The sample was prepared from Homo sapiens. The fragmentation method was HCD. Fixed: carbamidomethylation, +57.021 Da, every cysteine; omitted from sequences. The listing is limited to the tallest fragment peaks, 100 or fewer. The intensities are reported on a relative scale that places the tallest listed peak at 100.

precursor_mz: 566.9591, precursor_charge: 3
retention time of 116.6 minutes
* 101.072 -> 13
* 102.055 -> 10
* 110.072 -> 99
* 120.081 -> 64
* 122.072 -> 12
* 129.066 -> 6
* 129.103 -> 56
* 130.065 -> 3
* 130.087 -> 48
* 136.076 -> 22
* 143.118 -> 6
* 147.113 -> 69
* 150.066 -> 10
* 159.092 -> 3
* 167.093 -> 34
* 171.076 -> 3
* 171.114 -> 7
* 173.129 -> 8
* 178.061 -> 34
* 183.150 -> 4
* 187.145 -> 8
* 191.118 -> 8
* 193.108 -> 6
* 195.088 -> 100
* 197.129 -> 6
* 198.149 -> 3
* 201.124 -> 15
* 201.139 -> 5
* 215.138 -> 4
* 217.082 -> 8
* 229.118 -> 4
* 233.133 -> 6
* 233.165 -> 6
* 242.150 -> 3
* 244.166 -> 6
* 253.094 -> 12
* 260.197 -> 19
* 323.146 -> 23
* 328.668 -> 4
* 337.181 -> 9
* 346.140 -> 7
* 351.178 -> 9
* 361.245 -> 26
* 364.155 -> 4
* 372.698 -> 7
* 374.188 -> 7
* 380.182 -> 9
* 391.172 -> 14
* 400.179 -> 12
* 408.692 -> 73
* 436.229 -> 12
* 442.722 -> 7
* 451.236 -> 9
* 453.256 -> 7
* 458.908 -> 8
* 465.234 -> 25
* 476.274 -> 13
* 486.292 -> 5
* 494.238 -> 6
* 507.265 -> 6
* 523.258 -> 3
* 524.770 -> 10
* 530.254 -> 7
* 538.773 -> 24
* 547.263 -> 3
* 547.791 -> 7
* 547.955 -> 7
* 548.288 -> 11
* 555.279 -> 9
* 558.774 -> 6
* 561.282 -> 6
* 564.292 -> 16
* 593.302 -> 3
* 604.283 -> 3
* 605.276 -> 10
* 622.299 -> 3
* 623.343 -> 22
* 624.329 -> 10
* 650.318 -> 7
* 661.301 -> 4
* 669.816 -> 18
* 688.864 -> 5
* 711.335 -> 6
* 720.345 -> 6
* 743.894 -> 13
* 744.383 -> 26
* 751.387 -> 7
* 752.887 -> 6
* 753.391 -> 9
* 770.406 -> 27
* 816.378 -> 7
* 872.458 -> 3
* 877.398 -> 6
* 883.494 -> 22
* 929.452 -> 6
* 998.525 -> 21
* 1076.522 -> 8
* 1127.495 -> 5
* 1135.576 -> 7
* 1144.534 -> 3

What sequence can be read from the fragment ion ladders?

For the precursor at m/z 566.9591 in charge state 3+, the neutral mass is 1697.855 Da.

y series (read from the C-terminus; start 19.018, water plus a proton):
y1 147.113: +128.095 = K
y2 260.197: +113.084 = L/I
y3 361.245: +101.048 = T
y4 476.274: +115.029 = D
y5 623.343: +147.069 = F
y6 770.406: +147.063 = F
y7 883.494: +113.088 = L/I
y8 998.525: +115.031 = D
y9 1135.576: +137.051 = H
Delta (MH+ - last y): 563.29 = a stretch of undetermined residues

Starting from a proton (1.007), the b series reads from the N-terminus:
b2 195.088: +194.081 = possibly G + H
b3 323.146: +128.058 = Q
b4 436.229: +113.083 = L/I
b5 564.292: +128.063 = Q
b7 816.378: +252.086 = possibly D + H
b8 929.452: +113.074 = L/I
b9 1076.522: +147.070 = F

Combined: [194.081 Da]QLQHDLFFDTLK. These steps give only the mass of each gap. L stands for leucine or isoleucine, which have the same mass.

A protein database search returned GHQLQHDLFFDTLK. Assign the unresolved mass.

GH accounts for the 194.081 gap (calc. 194.080).
The whole peptide comes to 1697.853 Da, against 1697.855 measured.

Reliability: 0.99
Fragment ions: 195.088 b2+, 110.072 Imm-H, 408.692 b7++, 147.113 y1+, 120.081 Imm-F, 129.103 y1-H2O+, 130.087 y1-NH3+, 167.093 a2+, 770.406 y6+, 744.383 y12-NH3++, 361.245 y3+, 465.234 b8++, 538.773 b9++, 323.146 b3+, 623.343 y5+, 883.494 y7+, 998.525 y8+, 260.197 y2+, 669.816 b11++, 564.292 b5+, 201.124 internal-DL-CO, 743.894 y12-H2O++, 476.274 y4+, 101.072 Imm-Q, 436.229 b4+, 400.179 b7-NH3++, 253.094 internal-HD, 548.288 y13+++ 13C, 351.178 b6++, 753.391 y6-NH3+, 217.082 internal-DT, 1076.522 b9+, 187.145 internal-TL-CO, 530.254 b9-NH3++, 547.955 y13+++, 1135.576 y9+, 816.378 b7+, 929.452 b8+, 752.887 y12++, 494.238 internal-LQHD, 711.335 b12-H2O++, 720.345 b12++, 561.282 prec-NH3+++, 507.265 internal-HQLQ, 197.129 internal-TL-H2O, 688.864 y11++, 215.138 internal-TL, 229.118 internal-DL, 661.301 b11-NH3++, 523.258 internal-DLFF, 547.263 b5-NH3+, 242.150 internal-QL